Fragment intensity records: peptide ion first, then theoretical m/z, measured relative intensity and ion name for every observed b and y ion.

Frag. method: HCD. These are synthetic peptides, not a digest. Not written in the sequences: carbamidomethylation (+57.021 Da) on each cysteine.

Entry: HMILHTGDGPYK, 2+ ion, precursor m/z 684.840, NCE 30
147.113 , 125 [y1] / 269.107 , 1000 [b2] / 382.191 , 285 [b3] / 464.250 , 370 [y4] / 481.729 , 75 [b9(2+)]
495.275 , 90 [b4] / 530.256 , 116 [b10(2+)] / 733.381 , 92 [b6] / 737.346 , 255 [y7] / 874.405 , 398 [y8]
905.430 , 106 [b8] / 987.489 , 278 [y9] / 1100.573 , 507 [y10] / 1231.614 , 137 [y11]

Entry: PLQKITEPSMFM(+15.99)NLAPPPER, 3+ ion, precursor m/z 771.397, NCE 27
175.119 , 40 [y1] / 211.144 , 30 [b2] / 249.637 , 41 [y4(2+)] / 298.164 , 266 [y5(2+)] / 339.203 , 62 [b3]
401.214 , 37 [y3] / 467.298 , 46 [b4] / 498.267 , 103 [y4] / 580.382 , 38 [b5] / 595.320 , 1000 [y5]
636.836 , 23 [b11(2+)] / 666.357 , 440 [y6] / 681.429 , 32 [b6] / 710.354 , 71 [b12(2+)] / 751.860 , 40 [y13(2+)]
767.376 , 194 [b13(2+)] / 779.441 , 88 [y7] / 810.472 , 181 [b7] / 816.381 , 23 [y14(2+)] / 823.918 , 130 [b14(2+)]
859.436 , 94 [b15(2+)] / 893.484 , 108 [y8] / 1040.519 , 36 [y9] / 1125.597 , 53 [b10] / 1272.666 , 25 [b11]
1717.865 , 34 [b15]

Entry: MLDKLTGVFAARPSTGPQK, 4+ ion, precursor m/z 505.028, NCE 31
147.113 , 92 [y1] / 245.132 , 78 [b2] / 338.189 , 14 [y10(3+)] / 360.159 , 18 [b3] / 372.224 , 40 [y3]
380.207 , 16 [b7(2+)] / 387.212 , 111 [y11(3+)] / 420.235 , 7 [y12(3+)] / 429.246 , 33 [y4] / 429.741 , 10 [b8(2+)]
435.743 , 14 [y8(2+)] / 471.262 , 238 [y9(2+)] / 488.254 , 16 [b4] / 506.780 , 593 [y10(2+)] / 530.289 , 23 [b15(3+)]
530.293 , 23 [y5] / 553.318 , 134 [y16(3+)] / 580.315 , 1000 [y11(2+)] / 591.660 , 219 [y17(3+)] / 601.338 , 29 [b5]
624.333 , 13 [b18(3+)] / 629.355 , 300 [y18(3+)] / 629.849 , 48 [y12(2+)] / 658.359 , 222 [y13(2+)] / 702.385 , 25 [b6]
708.883 , 344 [y14(2+)] / 714.378 , 65 [y7] / 759.407 , 155 [b7] / 765.425 , 218 [y15(2+)] / 823.440 , 19 [b16(2+)]
829.473 , 18 [y16(2+)] / 858.475 , 78 [b8] / 870.479 , 13 [y8] / 886.986 , 18 [y17(2+)] / 941.516 , 12 [y9]
1012.553 , 17 [y10] / 1159.622 , 14 [y11]

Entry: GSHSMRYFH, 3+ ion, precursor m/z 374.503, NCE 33
145.061 , 18 [b2] / 156.077 , 1000 [y1] / 282.120 , 38 [b3] / 303.145 , 23 [y2] / 420.695 , 121 [y6(2+)]
622.310 , 22 [y4] / 753.350 , 23 [y5] / 840.382 , 45 [y6]

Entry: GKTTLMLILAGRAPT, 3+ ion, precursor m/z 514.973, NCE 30
120.066 , 74 [y1] / 186.124 , 59 [b2] / 217.118 , 94 [y2] / 286.661 , 60 [y6(2+)] / 287.171 , 23 [b3]
343.203 , 80 [y7(2+)] / 373.217 , 50 [b7(2+)] / 429.760 , 29 [b8(2+)] / 501.278 , 662 [y5] / 572.315 , 1000 [y6]
632.344 , 206 [b6] / 685.399 , 815 [y7] / 745.428 , 474 [b7] / 798.483 , 151 [y8] / 858.512 , 305 [b8]

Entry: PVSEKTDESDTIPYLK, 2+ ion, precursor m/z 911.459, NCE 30
147.113 , 100 [y1] / 197.128 , 138 [b2] / 260.197 , 254 [y2] / 284.160 , 141 [b3] / 413.203 , 114 [b4]
423.260 , 79 [y3] / 520.313 , 1000 [y4] / 541.298 , 115 [b5] / 595.265 , 63 [b11(2+)] / 633.397 , 31 [y5]
642.346 , 21 [b6] / 705.362 , 25 [y12(2+)] / 734.445 , 36 [y6] / 757.373 , 70 [b7] / 813.399 , 132 [y14(2+)]
862.933 , 25 [y15(2+)] / 886.415 , 35 [b8] / 936.504 , 55 [y8] / 973.447 , 22 [b9] / 1065.546 , 35 [y9]
1088.474 , 87 [b10] / 1180.573 , 59 [y10] / 1189.522 , 66 [b11] / 1281.621 , 137 [y11] / 1302.606 , 164 [b12]
1409.716 , 69 [y12]

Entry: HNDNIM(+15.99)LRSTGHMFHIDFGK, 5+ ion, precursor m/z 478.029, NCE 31
147.113 , 560 [y1] / 204.134 , 741 [y2] / 252.109 , 411 [b2] / 290.160 , 38 [y5(2+)] / 351.203 , 1000 [y3]
358.690 , 190 [y6(2+)] / 367.136 , 347 [b3] / 400.193 , 79 [b10(3+)] / 432.224 , 43 [y7(2+)] / 464.886 , 76 [b12(3+)]
466.230 , 888 [y4] / 481.179 , 812 [b4] / 497.744 , 204 [y8(2+)] / 505.745 , 51 [b8(2+)] / 549.280 , 270 [y14(3+)]
566.274 , 134 [y9(2+)] / 579.314 , 567 [y5] / 594.263 , 353 [b5] / 598.292 , 78 [y15(3+)] / 628.296 , 341 [b11(2+)]
635.987 , 64 [y16(3+)] / 679.312 , 71 [b17(3+)] / 696.826 , 256 [b12(2+)] / 716.373 , 357 [y6] / 762.346 , 194 [b13(2+)]
835.880 , 75 [b14(2+)] / 863.441 , 274 [y7] / 994.482 , 60 [y8]

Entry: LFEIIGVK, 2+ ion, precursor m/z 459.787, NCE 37
147.113 , 470 [y1] / 246.181 , 214 [y2] / 261.160 , 265 [b2] / 303.203 , 1000 [y3] / 390.202 , 350 [b3]
416.287 , 783 [y4] / 503.286 , 18 [b4] / 529.371 , 348 [y5] / 658.413 , 646 [y6] / 805.482 , 338 [y7]

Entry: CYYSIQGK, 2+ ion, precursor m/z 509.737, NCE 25
147.113 , 17 [y1] / 204.134 , 140 [y2] / 324.101 , 306 [b2] / 332.193 , 117 [y3] / 348.190 , 30 [y6(2+)]
429.721 , 9 [y7(2+)] / 445.277 , 88 [y4] / 487.165 , 96 [b3] / 532.309 , 371 [y5] / 574.197 , 30 [b4]
687.281 , 8 [b5] / 695.372 , 1000 [y6] / 815.339 , 9 [b6] / 858.436 , 124 [y7]

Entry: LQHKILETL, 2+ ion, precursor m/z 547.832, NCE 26
132.102 , 180 [y1] / 233.150 , 688 [y2] / 242.150 , 575 [b2] / 310.698 , 4 [b5(2+)] / 362.192 , 85 [y3]
367.240 , 41 [b6(2+)] / 379.209 , 170 [b3] / 427.261 , 584 [y7(2+)] / 431.761 , 266 [b7(2+)] / 475.276 , 32 [y4]
482.285 , 1000 [b8(2+)] / 491.290 , 281 [y8(2+)] / 507.304 , 108 [b4] / 588.360 , 22 [y5] / 620.388 , 165 [b5]
716.455 , 146 [y6] / 733.472 , 152 [b6] / 853.514 , 664 [y7] / 862.515 , 275 [b7] / 963.562 , 61 [b8]
981.573 , 30 [y8]

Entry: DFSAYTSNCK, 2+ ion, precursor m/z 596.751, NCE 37
147.113 , 108 [y1] / 263.103 , 729 [b2] / 307.143 , 1000 [y2] / 350.135 , 236 [b3] / 421.186 , 516 [y3]
422.187 , 16 [y7(2+)] / 508.218 , 753 [y4] / 609.266 , 912 [y5] / 772.315 , 599 [b7] / 772.329 , 599 [y6]
843.367 , 259 [y7] / 930.399 , 452 [y8]

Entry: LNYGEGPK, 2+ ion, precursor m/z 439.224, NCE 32
147.113 , 286 [y1] / 228.134 , 300 [b2] / 244.166 , 218 [y2] / 301.187 , 432 [y3] / 430.230 , 95 [y4]
487.251 , 460 [y5] / 650.314 , 1000 [y6] / 764.357 , 788 [y7]

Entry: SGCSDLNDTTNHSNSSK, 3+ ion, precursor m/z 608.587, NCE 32
145.061 , 209 [b2] / 147.113 , 70 [y1] / 305.091 , 270 [b3] / 488.228 , 177 [y9(2+)] / 522.252 , 178 [y5]
545.742 , 230 [y10(2+)] / 602.763 , 500 [y11(2+)] / 659.305 , 410 [y12(2+)] / 659.311 , 410 [y6] / 716.819 , 446 [y13(2+)]
760.335 , 1000 [y14(2+)] / 773.354 , 78 [y7] / 840.350 , 194 [y15(2+)] / 868.861 , 53 [y16(2+)] / 874.401 , 81 [y8]
975.449 , 206 [y9] / 1090.476 , 158 [y10] / 1204.519 , 68 [y11]